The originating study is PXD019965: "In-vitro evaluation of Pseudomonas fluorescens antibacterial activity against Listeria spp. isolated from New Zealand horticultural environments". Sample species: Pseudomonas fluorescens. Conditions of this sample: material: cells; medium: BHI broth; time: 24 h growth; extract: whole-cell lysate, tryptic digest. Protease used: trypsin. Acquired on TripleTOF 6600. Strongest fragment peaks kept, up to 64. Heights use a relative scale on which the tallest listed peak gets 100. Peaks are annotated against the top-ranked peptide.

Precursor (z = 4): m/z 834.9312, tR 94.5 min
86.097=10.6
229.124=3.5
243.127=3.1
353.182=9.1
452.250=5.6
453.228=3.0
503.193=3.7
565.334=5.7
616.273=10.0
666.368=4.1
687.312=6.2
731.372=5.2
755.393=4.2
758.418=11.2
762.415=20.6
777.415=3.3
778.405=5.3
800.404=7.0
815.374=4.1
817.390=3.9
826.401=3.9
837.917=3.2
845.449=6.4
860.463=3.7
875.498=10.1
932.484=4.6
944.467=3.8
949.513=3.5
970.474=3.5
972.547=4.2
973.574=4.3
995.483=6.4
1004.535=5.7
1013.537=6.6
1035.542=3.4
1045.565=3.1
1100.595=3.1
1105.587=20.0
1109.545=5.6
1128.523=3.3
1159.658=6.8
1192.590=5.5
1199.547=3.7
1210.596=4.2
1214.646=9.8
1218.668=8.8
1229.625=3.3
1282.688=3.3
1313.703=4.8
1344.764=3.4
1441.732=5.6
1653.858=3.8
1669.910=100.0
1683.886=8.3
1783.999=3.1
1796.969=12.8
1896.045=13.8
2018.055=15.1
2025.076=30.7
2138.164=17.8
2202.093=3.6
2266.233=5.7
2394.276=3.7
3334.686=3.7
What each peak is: 731.372 -> y6; 972.547 -> y8; 1100.595 -> y9; 1214.646 -> y10; 1313.703 -> y11; 778.405 -> y13^2; 1683.886 -> y14; 1796.969 -> y15; 1896.045 -> y16; 2025.076 -> y17; 2138.164 -> y18; 2266.233 -> y20; 2394.276 -> y21; 503.193 -> b4; 616.273 -> b5; 687.312 -> b6; 815.374 -> b7; 1128.523 -> b10; 1199.547 -> b11; 1653.858 -> b15; 229.124 -> y4-NH3^2; 1004.535 -> y17-NH3^2; 86.097 -> L/I immonium
Sequence: MQDQLAQQQGAIEVLQNQVNQLKQEGLER, low or MQDQIAQQQGAIEVLQNQVNQLKQEGLER, low
Leucine and isoleucine cannot be told apart here.
Observed mass: 3335.696 Da